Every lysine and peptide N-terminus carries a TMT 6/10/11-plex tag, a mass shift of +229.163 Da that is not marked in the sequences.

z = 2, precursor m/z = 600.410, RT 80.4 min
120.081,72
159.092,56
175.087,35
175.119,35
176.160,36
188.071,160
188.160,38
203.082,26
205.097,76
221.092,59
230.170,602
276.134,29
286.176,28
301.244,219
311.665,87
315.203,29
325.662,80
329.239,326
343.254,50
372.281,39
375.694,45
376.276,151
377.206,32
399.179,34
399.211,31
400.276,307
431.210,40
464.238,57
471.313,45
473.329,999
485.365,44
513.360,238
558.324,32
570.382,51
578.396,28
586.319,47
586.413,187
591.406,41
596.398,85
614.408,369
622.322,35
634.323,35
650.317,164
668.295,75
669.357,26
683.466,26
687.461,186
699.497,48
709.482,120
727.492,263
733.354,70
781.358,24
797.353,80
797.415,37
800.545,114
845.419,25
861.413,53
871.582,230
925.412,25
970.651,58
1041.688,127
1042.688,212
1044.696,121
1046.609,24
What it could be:
1) VALTLPK - secure
Chemical formula: C51[13C]8H104N10[15N]2O13
Intensity explained: 65%
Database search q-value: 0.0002
Species: Drosophila melanogaster
Precursor neutral mass: 1198.805 Da
Peak labels: 230.17 -> intact tag; 286.18 -> int. ALT; 301.24 -> a1; 329.24 -> b1; 372.28 -> a2; 376.28 -> y1; 400.28 -> b2; 473.33 -> y2; 485.37 -> a3; 513.36 -> b3; 586.41 -> y3; 591.41 -> precursor-H2O++; 596.40 -> b4-H2O; 614.41 -> b4; 687.46 -> y4; 699.50 -> a5; 709.48 -> b5-H2O; 727.49 -> b5; 800.55 -> y5; 871.58 -> y6

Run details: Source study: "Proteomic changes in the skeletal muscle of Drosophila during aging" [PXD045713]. Source organism: Drosophila melanogaster. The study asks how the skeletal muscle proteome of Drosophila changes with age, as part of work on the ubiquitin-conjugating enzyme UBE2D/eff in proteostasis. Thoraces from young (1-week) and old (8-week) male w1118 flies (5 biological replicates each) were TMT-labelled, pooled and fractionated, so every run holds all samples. Recorded for this sample: run type: fraction series; strain: w1118; material: thorax (skeletal muscle), male; mixed conditions: age 1 week and 8 weeks; fraction: 14. The proteins had been digested by trypsin. The mass spectrometer used was Orbitrap Fusion, with HCD as the fragmentation method.